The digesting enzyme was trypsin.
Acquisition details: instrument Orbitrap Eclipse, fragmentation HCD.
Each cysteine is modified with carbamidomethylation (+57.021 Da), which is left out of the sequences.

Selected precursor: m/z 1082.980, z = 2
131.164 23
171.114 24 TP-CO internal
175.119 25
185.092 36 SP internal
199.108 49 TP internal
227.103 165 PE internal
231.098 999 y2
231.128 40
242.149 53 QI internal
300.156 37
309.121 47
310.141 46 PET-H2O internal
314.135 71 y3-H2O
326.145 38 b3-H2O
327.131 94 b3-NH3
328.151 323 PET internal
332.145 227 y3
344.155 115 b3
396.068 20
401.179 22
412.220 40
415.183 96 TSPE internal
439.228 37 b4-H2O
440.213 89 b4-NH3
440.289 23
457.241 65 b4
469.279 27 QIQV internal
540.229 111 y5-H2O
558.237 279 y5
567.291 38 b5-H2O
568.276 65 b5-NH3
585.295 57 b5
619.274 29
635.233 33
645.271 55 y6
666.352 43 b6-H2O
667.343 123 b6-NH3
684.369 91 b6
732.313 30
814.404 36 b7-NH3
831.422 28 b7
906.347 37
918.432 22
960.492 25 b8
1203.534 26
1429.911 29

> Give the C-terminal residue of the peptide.
It is aspartate (D).

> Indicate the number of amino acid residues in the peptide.
Peptide length = 20 residues.

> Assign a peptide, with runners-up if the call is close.
QSQIQVFEDGADTTSPETPD (0.99)

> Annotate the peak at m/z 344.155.
m/z: 344.155 | Ion: b3 | Description: the first 3 residues (QSQ), charge 1+

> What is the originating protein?
Dynactin subunit 1 (DCTN1, Q14203), residues 91 to 110.

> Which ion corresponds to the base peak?
m/z 231.098 is assigned as y2, that is, the last 2 residues (PD), charge 1+.